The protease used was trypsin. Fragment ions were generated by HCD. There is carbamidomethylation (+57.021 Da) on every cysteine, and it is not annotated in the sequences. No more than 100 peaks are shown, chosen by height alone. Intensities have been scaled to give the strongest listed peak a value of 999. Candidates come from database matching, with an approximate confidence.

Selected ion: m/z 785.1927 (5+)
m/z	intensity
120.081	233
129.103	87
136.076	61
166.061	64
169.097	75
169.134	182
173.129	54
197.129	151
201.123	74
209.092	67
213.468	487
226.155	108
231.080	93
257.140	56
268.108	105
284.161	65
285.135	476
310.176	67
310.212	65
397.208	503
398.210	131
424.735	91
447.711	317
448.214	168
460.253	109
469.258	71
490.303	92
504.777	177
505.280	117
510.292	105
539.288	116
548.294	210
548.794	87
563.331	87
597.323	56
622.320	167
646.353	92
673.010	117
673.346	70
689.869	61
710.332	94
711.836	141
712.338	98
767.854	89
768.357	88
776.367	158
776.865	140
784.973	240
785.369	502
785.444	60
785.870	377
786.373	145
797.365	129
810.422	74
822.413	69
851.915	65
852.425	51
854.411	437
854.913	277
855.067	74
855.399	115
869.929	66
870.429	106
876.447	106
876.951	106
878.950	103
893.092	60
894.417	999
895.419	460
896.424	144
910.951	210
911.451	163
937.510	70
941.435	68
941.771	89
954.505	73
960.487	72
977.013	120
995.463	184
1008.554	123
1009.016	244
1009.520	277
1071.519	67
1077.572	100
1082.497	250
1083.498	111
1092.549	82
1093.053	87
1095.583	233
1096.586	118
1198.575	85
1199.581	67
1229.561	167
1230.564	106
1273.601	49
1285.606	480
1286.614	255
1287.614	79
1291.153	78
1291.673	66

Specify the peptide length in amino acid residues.
40 residues in total.

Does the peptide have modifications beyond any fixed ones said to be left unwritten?
Yes, the following: oxidation on M21.

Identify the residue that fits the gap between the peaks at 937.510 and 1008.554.
The difference is 71.044, which corresponds to alanine (A), residue mass 71.037.

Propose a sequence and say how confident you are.
KPHTSLTTAASPVSTSAGGIM(ox)TAPAIDIFSTPSSSNSTSK [0.98]

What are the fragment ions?
894.42 y9, 397.21 int(PAID), 895.42 y9 iso1, 447.71 y9++, 1082.50 y11, 1095.58 b11, 120.08 Imm-F, 548.29 b11++, 995.46 y10, 169.13 int(PV-CO), 504.78 b10++, 448.21 y9++ iso1, 1229.56 y12, 197.13 int(PV), 896.42 y9 iso2, 398.21 int(PAID) iso1, 797.37 y8, 1008.55 b10, 1096.59 b11 iso1, 505.28 b10++ iso1, 539.29 b11-H2O++, 1083.50 y11 iso1, 460.25 b14+++, 226.16 b2, 870.43 y17++ iso1, 876.95 b19++ iso1, 1230.56 y12 iso1, 876.45 b19++, 510.29 int(PAIDI), 1077.57 b11-H2O, 710.33 y7, 646.35 b13++, 424.74 b8-H2O++, 548.79 b11++ iso1, 1093.05 b23++ iso1, 129.10 y1-H2O, 1092.55 b23++, 169.10 int(AP), 810.42 b17-H2O++, 201.12 int(SL), 469.26 b9++, 937.51 b9, 869.93 y17++, 284.16 int(SPV), 689.87 b14++, 173.13 int(SL-CO)

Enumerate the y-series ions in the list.
y7, y8, y9, y10, y11, y12 and y17.